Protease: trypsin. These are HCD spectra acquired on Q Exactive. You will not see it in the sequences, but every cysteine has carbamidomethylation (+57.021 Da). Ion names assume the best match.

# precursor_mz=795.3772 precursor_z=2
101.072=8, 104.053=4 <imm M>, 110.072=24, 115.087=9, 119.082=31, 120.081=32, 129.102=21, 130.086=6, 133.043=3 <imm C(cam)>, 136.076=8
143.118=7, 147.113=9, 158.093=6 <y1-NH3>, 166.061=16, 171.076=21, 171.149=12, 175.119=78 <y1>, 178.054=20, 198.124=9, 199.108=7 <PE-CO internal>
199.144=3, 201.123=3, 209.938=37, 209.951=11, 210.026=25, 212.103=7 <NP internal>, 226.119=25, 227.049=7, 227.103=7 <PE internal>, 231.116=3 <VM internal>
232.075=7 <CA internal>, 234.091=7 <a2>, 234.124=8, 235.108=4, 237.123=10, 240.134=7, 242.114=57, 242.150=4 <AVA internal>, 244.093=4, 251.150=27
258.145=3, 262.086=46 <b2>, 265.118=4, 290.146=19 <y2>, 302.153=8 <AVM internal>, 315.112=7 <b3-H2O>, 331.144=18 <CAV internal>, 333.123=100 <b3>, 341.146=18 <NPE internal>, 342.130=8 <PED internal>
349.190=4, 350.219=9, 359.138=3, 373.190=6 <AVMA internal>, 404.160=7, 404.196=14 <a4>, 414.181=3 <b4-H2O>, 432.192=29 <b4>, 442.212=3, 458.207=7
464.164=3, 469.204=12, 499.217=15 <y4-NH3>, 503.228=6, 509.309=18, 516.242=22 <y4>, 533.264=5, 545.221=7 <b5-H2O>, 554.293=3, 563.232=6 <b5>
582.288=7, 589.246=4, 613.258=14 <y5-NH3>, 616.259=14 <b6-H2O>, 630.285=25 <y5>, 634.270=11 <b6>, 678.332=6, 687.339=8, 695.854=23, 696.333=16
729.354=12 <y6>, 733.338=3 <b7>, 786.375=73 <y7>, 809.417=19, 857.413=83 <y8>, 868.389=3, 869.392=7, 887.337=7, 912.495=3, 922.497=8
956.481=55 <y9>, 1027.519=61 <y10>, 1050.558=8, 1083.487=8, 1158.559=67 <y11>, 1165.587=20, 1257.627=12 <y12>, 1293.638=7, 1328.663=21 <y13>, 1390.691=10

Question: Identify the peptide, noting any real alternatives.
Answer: TCAVMAVAGVNPEDR
Certainty: very strong, 99%

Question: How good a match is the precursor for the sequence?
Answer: The mass error is +3.8 ppm, as the calculated m/z is 795.3742.